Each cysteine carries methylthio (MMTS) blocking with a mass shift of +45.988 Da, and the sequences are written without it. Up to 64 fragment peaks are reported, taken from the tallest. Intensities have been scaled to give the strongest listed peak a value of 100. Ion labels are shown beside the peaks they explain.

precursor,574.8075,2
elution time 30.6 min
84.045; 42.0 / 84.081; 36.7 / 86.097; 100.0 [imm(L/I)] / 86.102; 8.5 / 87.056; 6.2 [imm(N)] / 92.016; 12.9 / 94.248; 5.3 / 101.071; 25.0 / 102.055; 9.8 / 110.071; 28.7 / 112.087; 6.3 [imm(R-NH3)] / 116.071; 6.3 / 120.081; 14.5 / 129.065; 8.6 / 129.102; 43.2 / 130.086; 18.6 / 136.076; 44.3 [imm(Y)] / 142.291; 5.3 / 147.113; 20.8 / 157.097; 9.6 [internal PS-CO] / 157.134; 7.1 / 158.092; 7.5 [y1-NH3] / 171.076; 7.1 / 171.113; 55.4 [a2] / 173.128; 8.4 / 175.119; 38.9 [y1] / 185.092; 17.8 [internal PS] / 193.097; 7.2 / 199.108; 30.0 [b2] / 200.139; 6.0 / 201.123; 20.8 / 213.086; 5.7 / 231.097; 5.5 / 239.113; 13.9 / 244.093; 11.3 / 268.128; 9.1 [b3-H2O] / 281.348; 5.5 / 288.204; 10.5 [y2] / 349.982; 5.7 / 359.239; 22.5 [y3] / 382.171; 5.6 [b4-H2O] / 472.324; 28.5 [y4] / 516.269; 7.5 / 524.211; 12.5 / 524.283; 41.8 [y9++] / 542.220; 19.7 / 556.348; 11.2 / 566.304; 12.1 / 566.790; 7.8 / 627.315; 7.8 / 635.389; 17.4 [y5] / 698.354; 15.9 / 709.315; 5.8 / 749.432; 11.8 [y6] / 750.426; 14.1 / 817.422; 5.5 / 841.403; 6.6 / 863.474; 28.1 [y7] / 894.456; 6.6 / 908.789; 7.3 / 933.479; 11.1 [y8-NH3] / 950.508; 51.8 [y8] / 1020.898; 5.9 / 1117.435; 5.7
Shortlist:
1) TPSNNYLAIR, probability 99%
Mods: none; Explained intensity: 51%; Bond coverage: 9 of 9; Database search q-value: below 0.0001; Protein: Papilin (LOC103506440, A0A3Q0ISG3); Location: 37-46; Neutral mass: 1147.600 Da; Order taken from the database: none

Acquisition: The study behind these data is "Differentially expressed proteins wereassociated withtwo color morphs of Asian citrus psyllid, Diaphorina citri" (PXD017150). Sample organism: Diaphorina citri. The digestion used trypsin. Analysis was carried out on Q Exactive.